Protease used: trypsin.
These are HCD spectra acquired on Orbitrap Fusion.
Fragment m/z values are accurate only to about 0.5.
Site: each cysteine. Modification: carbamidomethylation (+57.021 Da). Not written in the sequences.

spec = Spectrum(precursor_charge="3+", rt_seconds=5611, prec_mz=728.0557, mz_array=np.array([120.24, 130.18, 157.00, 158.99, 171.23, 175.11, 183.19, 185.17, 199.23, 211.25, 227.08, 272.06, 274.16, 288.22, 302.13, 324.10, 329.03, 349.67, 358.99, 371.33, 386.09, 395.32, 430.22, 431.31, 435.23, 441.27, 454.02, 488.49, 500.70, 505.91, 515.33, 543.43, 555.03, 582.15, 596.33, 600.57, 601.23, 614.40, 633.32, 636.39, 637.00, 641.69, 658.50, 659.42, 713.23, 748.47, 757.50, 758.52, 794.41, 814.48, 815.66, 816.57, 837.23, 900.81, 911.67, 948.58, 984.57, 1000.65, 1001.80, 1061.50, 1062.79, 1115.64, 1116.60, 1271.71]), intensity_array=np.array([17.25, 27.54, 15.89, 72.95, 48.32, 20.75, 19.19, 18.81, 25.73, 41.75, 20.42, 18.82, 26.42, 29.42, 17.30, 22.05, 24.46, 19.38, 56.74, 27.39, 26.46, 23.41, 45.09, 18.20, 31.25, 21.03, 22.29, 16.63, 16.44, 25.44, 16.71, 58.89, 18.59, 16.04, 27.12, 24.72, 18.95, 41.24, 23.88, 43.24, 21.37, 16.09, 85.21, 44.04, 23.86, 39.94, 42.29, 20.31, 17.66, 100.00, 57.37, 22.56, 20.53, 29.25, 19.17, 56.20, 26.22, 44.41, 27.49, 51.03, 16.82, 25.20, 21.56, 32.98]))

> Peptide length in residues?
Residues: 22.

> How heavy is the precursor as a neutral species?
2181.145 Da [(m/z − 1.00728) × 3].

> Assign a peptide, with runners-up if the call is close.
VVPETGASAVGVDWGVDLAALR - near certain, 99%

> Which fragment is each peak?
y8 at 814.48, y6 at 658.50, imm W at 158.99, y5 at 543.43, y8+i at 815.66, a2 at 171.23, y4 at 430.22, y9 at 1000.65, y6+i at 659.42, y12²⁺ at 636.39, y7 at 757.50, y12 at 1271.71, y2 at 288.22, y9+i at 1001.80, b8²⁺ at 371.33, b2 at 199.23, y10 at 1115.64, y10+i at 1116.60, y1 at 175.11, y7+i at 758.52, y4+i at 431.31, b9-H2O at 794.41